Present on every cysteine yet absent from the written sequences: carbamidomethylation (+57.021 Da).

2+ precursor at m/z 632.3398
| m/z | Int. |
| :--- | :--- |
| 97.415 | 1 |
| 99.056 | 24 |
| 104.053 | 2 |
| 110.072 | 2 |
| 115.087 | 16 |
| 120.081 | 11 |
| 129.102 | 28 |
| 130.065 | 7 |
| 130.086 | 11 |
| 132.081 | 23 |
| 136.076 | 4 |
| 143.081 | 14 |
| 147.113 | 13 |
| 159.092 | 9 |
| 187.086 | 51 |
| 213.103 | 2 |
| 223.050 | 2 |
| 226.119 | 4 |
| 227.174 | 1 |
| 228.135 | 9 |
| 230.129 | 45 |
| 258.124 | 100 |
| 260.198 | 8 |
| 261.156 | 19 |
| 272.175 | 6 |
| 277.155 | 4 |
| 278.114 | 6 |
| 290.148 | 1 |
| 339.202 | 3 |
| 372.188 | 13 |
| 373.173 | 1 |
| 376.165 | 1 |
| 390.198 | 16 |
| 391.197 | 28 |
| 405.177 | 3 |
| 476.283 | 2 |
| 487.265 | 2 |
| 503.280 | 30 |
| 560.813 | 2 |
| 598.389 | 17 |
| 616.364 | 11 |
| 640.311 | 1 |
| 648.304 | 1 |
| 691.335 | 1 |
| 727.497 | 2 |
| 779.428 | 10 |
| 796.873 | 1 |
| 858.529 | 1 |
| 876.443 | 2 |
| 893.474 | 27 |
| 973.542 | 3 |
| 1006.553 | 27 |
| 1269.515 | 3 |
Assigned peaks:
y1-H2O	129.102
y1-NH3	130.086
immonium Y	136.076
y1	147.113
immonium W	159.092
LI internal	227.174
IN internal	228.135
a2	230.129
b2	258.124
y2	261.156
YL internal	277.155
NY internal	278.114
y3-H2O	372.188
y3-NH3	373.173
y3	390.198
INY internal	391.197
y4	503.280
y5	616.364
y6	779.428
y7-NH3	876.443
y7	893.474
y8	1006.553
First choice: AWINYLIENK - very strong
Chemical formula: C60H90N14O16 | Theoretical neutral mass: 1262.6659 Da | Precursor mass error: -0.7 ppm | Share of listed intensity explained: 65% | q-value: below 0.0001 | From protein: Putative FeS cluster assembly protein sufD (sufD, A0A060HQN8)

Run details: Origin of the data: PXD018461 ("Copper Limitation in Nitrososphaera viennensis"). Organism: Nitrososphaera viennensis EN76. Experimental condition: strain: EN76; material: cells; treatment: copper limitation (TETA chelator); time: 13 days; extract: TRIzol protein extract. Digestion: trypsin. MS instrument: Q Exactive Plus. Charge deconvolution was applied to those fragments whose charge was readable.